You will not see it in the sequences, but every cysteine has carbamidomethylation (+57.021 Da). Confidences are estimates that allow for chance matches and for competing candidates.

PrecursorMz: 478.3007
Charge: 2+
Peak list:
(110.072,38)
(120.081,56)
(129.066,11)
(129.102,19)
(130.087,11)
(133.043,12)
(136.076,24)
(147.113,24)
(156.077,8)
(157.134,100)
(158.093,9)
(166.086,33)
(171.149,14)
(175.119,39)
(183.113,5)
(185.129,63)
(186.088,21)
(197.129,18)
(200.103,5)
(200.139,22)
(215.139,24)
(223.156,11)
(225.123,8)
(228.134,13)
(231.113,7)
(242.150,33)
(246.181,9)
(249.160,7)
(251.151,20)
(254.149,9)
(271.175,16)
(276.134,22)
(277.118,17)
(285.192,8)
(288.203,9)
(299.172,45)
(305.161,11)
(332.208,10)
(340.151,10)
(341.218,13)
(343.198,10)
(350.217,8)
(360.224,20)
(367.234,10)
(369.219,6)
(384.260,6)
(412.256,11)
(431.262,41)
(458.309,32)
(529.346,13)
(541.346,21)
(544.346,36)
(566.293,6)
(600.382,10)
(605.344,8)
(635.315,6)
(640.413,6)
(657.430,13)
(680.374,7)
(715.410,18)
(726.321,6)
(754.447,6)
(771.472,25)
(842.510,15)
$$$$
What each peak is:
m/z 147.113: y1
m/z 246.181: y2
m/z 360.224: y3
m/z 431.262: y4
m/z 544.346: y5
m/z 657.430: y6
m/z 771.472: y7
m/z 842.510: y8
m/z 185.129: b2
m/z 299.172: b3
m/z 412.256: b4
m/z 129.102: y1-H2O
m/z 130.087: y1-NH3
m/z 343.198: y3-NH3
m/z 754.447: y7-NH3
m/z 157.134: a2
m/z 271.175: a3
m/z 384.260: a4
m/z 341.218: NLL internal
Candidate: LANLLANVK
Confidence in the match: 50%
Alternatives: LANLIANVK, 50%
These differ only by I and L, which have the same mass.

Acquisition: The study's record names Spodoptera frugiperda and Trichoplusia ni. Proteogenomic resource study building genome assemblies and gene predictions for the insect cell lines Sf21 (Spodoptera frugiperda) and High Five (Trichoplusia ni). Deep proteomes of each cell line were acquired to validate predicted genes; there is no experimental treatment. Proteins were subjected to digestion with trypsin. These are deconvoluted peaks, so an ion of higher charge, the precursor included, can appear at its 1+ m/z.